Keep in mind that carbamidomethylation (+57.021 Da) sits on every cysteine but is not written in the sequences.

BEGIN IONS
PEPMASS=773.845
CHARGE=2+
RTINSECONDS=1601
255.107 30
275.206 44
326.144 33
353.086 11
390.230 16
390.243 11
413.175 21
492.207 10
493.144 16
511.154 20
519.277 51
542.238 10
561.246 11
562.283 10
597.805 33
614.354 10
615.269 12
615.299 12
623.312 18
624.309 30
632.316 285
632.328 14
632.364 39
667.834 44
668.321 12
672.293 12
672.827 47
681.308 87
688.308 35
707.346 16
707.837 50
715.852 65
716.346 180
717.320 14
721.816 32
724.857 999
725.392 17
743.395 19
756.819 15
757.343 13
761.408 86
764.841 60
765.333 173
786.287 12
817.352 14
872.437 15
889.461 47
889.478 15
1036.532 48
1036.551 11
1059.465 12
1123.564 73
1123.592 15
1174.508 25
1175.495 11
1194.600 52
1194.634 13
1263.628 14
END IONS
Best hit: NAS[Phospho]ASFQELEDKK (secure, 99%)
Mods: phosphorylation on S3 | Monoisotopic mass: 1545.6712 Da | Share of listed intensity explained: 79% | Bond coverage: 10 of 12 | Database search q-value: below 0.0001 | Protein match: DnaJ homolog subfamily C member 2 (DNAJC2, Q99543) | Residues: 45-57 | Measured neutral mass: 1545.675 Da | Order not shown by the fragments: N1-A2
Assignments: 275.21 [y2]; 390.23 [y3]; 519.28 [y4]; 632.36 [y5]; 761.41 [y6]; 889.46 [y7]; 1036.53 [y8]; 1123.56 [y9]; 562.28 [y9++]; 1194.60 [y10]; 597.81 [y10++]; 681.31 [y11++]; 353.09 [b3]; 511.15 [b5]; 786.29 [b7]; 614.35 [y5-H2O]; 743.40 [y6-H2O]; 872.44 [y7-NH3]; 1263.63 [y11-H3PO4]; 632.32 [y11-H3PO4++]; 672.29 [y11-H2O++]; 667.83 [y12-H3PO4++]; 255.11 [b3-H3PO4]; 326.14 [b4-H3PO4]; 413.18 [b5-H3PO4]; 493.14 [b5-H2O]; 688.31 [b7-H3PO4]; 817.35 [b8-H3PO4]; 1059.47 [b10-H3PO4]; 1174.51 [b11-H3PO4]; 724.86 [precursor-H3PO4++]; 764.84 [precursor-H2O++]; 765.33 [precursor-NH3++]; 492.21 [int. SFQE]

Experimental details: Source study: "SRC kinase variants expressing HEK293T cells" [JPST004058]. Sampled organism(s): Homo sapiens. Sample details: strain: HEK293T; material: cell lysate; extract: TiO2 phosphopeptide enrichment. Proteolysis: trypsin.